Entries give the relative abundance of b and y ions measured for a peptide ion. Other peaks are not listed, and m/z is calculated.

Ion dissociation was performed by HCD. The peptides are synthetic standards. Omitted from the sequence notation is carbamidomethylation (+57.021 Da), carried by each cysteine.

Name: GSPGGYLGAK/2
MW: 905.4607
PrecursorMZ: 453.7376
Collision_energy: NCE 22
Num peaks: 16
145.061 25 b2
147.113 3 y1
218.150 1 y2
242.114 1 b3
275.171 4 y3
299.135 3 b4
356.156 1 b5
381.711 999 y8++
388.255 2 y4
425.227 9 y9++
551.319 2 y5
608.340 12 y6
632.304 1 b7
665.362 37 y7
760.362 1 b9
762.414 57 y8

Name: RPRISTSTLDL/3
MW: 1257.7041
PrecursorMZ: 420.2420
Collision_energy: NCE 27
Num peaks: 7
132.102 246 y1
247.129 119 y2
399.733 23 b7++
450.257 311 b8++
506.799 291 b9++
564.312 999 b10++
899.506 13 b8

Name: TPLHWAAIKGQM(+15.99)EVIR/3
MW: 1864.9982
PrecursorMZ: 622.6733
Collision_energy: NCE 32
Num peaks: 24
175.119 330 y1
199.108 298 b2
312.192 126 b3
387.271 76 y3
449.251 340 b4
488.766 525 y8++
516.314 160 y4
545.308 170 y9++
580.826 189 y10++
616.345 497 y11++
635.330 80 b5
663.349 256 y5
706.367 65 b6
709.385 999 y12++
777.404 472 b7
777.914 587 y13++
791.408 83 y6
834.456 166 y14++
846.451 79 b15++
848.429 909 y7
890.488 245 b8
976.524 281 y8
1160.646 73 y10
1231.683 52 y11

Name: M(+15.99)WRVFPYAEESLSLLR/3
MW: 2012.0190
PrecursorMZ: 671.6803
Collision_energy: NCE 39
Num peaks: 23
175.119 551 y1
288.203 172 y2
295.149 55 b4++
368.684 154 b5++
401.287 175 y3
417.210 340 b6++
488.319 667 y4
490.223 139 b3
498.742 33 b7++
534.260 64 b8++
589.292 260 b4
601.403 387 y5
688.435 795 y6
736.360 999 b5
817.478 562 y7
833.413 23 b6
946.520 424 y8
996.476 244 b7
1017.557 406 y9
1067.513 129 b8
1180.621 105 y10
1196.556 48 b9
1277.674 41 y11

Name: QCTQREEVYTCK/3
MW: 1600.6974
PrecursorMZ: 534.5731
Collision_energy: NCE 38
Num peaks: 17
147.113 350 y1
289.096 63 b2
307.143 999 y2
390.144 15 b3
408.191 584 y3
466.698 19 b7++
542.758 131 y8++
571.254 560 y4
606.788 164 y9++
657.311 383 y10++
670.323 182 y5
728.303 46 b11++
737.327 98 y11++
799.365 42 y6
928.408 40 y7
932.389 41 b7
1031.458 19 b8

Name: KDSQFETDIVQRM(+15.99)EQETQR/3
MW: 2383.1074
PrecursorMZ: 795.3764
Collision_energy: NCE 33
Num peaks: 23
175.119 999 y1
230.114 79 b4++
244.129 626 b2
303.178 78 y2
331.161 246 b3
331.167 246 y5++
404.225 336 y3
459.220 123 b4
606.288 116 b5
660.820 148 y10++
661.326 299 y5
717.362 635 y11++
735.331 85 b6
774.875 96 y12++
790.369 204 y6
825.399 271 y13++
889.921 346 y14++
951.405 196 b8
963.455 464 y15++
1027.484 166 y16++
1064.490 139 b9
1071.000 361 y17++
1128.514 339 y18++

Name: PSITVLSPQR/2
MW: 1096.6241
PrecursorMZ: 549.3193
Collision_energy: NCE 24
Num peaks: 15
175.119 138 y1
185.092 431 b2
298.176 320 b3
303.178 37 y2
399.224 283 b4
400.230 264 y3
487.262 786 y4
498.292 412 b5
600.346 999 y5
611.376 191 b6
698.408 70 b7
699.415 407 y6
800.462 587 y7
913.547 222 y8
1000.579 196 y9

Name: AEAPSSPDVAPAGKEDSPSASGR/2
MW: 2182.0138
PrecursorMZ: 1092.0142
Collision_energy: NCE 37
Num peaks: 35
175.119 49 y1
201.087 247 b2
232.140 37 y2
272.124 247 b3
319.172 52 y3
369.177 54 b4
390.210 43 y4
456.209 20 b5
477.242 24 y5
543.241 45 b6
545.760 13 y11++
574.294 187 y6
581.278 16 y12++
629.805 182 y13++
661.326 889 y7
665.323 55 y14++
714.857 34 y15++
772.371 15 y16++
776.353 156 y8
820.897 109 y17++
854.389 22 b9
864.413 35 y18++
905.396 125 y9
956.456 84 y20++
991.974 35 y21++
1033.491 41 y10
1090.512 154 y11
1161.549 105 y12
1258.602 999 y13
1329.639 342 y14
1428.708 134 y15
1543.735 42 y16
1640.787 212 y17
1727.819 18 y18
1814.852 18 y19

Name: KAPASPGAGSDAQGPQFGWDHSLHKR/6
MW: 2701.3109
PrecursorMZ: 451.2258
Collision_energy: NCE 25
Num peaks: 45
175.119 141 y1
200.139 106 b2
214.134 30 y5+++
220.640 19 y3++
228.134 32 b5++
259.821 20 y6+++
276.661 29 b6++
297.192 26 b3
303.214 60 y2
305.171 53 b7++
320.698 36 y5++
340.690 54 b8++
360.190 34 y8+++
368.229 266 b4
379.197 87 y9+++
389.228 315 y6++
412.717 38 b10++
428.220 87 y10+++
440.273 98 y3
446.741 208 y7++
455.261 570 b5
470.230 220 b11++
470.906 27 y11+++
503.257 906 y12+++
505.749 97 b12++
522.264 586 y13+++
539.781 179 y8++
553.357 59 y4
564.950 57 y14+++
568.291 987 y9++
598.289 22 b14++
609.336 213 b7
640.389 142 y5
641.826 999 y10++
680.373 95 b8
705.855 218 y11++
737.394 68 b9
754.381 149 y12++
777.448 68 y6
782.892 233 y13++
824.426 16 b10
882.440 18 y15++
892.475 33 y7
939.453 94 b11
1135.576 17 y9

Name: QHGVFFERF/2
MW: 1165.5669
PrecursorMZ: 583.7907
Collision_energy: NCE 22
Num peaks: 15
166.086 60 y1
266.125 223 b2
322.187 71 y2
323.146 41 b3
422.215 53 b4
451.230 99 y3
451.232 99 y7++
501.251 70 b8++
519.761 217 y8++
569.283 22 b5
598.298 230 y4
716.352 15 b6
745.367 627 y5
844.435 123 y6
901.457 999 y7